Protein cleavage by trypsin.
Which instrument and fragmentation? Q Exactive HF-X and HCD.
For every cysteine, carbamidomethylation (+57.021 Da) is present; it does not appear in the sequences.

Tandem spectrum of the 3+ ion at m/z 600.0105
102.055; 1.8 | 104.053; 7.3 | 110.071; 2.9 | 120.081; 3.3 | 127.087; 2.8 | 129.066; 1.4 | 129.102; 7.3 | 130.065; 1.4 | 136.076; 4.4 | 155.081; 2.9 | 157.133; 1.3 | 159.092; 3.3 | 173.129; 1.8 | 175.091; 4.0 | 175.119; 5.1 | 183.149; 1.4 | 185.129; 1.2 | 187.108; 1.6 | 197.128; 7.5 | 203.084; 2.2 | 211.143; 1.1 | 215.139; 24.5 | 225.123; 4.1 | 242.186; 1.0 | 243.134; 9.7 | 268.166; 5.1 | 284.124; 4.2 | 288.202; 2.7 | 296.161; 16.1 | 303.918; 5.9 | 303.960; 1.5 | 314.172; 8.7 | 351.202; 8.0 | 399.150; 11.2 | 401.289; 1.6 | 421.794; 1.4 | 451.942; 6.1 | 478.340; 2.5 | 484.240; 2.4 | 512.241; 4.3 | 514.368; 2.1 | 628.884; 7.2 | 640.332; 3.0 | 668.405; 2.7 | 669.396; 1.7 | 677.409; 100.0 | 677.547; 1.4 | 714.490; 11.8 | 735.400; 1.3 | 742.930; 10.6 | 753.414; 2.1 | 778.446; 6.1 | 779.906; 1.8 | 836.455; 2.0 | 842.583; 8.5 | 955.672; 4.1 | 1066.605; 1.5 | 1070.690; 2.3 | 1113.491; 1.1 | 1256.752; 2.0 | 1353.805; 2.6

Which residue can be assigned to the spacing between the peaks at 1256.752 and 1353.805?
It works out to 97.053, which fits proline (P) (residue mass 97.053).

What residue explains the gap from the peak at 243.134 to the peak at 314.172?
Difference 71.038, in line with alanine (A) (residue mass 71.037).

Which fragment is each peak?
y1 +R at 175.119 | y2 +L at 288.202 | y3 +I at 401.289 | y4 +L at 514.368 | y6 +LS at 714.490 | y7 +K at 842.583 | y7²⁺ at 421.794 | y8 +L at 955.672 | y8²⁺ at 478.340 | y9 +D at 1070.690 | y11 +GE at 1256.752 | y11²⁺ at 628.884 | y12 +P at 1353.805 | y12²⁺ at 677.409 | y13²⁺ +M at 742.930 | y14²⁺ +A at 778.446 | b2 +EL at 243.134 | b3 +A at 314.172 | y12-H2O²⁺ at 668.405 | b2-H2O at 225.123 | b3-H2O at 296.161 | a1 at 102.055 | a2 at 215.139 | int PG-CO at 127.087 | int PG at 155.081 | int LA-CO at 157.133 | int AM-CO at 175.091 | int LA at 185.129 | int AM at 203.084 | int LK at 242.186 | int PGE at 284.124 | int PGED at 399.150 | int PGEDLK at 640.332 | imm. M at 104.053

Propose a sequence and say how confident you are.
ELAMPGEDLKLSLILR
Conf.: secure

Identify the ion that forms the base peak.
Ion: y12²⁺. m/z: 677.409. Corresponds to the last 12 residues (PGEDLKLSLILR), charge 2+.

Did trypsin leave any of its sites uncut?
The number of missed sites is 1: after K10.

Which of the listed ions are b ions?
b2 and b3.